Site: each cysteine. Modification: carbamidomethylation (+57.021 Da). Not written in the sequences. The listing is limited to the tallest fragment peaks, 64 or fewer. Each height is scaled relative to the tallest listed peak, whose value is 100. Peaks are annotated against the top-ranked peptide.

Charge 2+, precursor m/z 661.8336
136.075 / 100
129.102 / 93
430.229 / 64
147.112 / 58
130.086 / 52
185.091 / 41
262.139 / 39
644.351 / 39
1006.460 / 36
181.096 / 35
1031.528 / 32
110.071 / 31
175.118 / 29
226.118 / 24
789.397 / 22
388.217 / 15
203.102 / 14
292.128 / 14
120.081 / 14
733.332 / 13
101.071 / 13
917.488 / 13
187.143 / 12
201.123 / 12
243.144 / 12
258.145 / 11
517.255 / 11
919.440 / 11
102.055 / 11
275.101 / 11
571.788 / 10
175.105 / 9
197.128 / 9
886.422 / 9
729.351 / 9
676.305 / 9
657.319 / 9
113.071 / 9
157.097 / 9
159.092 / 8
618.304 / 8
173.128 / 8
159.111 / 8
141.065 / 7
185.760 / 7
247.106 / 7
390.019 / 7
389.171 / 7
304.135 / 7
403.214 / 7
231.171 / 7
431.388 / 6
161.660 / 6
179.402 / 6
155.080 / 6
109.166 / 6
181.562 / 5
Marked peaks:
y1	147.112
y2	262.139
y6	676.305
y7	789.397
y8	917.488
y9	1031.528
b2	292.128
y1-H2O	129.102
y1-NH3	130.086
y10-NH3++	571.788
b2-NH3	275.101
Q immonium	101.071
Y immonium	136.075
ID: YQNKIDDAIDK (secure, 99%)
Chemical formula: C57H91N15O21; Calculated mass: 1321.6514 Da; Precursor mass error: +0.9 ppm; Share of listed intensity explained: 43%; Source protein: Receptor expression-enhancing protein (MEDL_48386, A0A8S3U158); Location: 155-165; Neutral mass: 1321.653 Da; Order not shown by the fragments: Y1-Q2, D6-I9
Likely interfering peptide: TTLSSVDTSPGEK/2 at m/z 661.33, with b2 203.102, b4 403.214, y4 430.229, y5 517.255, y6 618.304, y7 733.332, y10 1006.460

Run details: The sample was sourced from Mytilus edulis. The sample: material: digestive gland mitochondria; extract: phosphoprotein enrichment; treatment: normoxic control. Proteins were subjected to digestion with trypsin. The instrument was Q Exactive.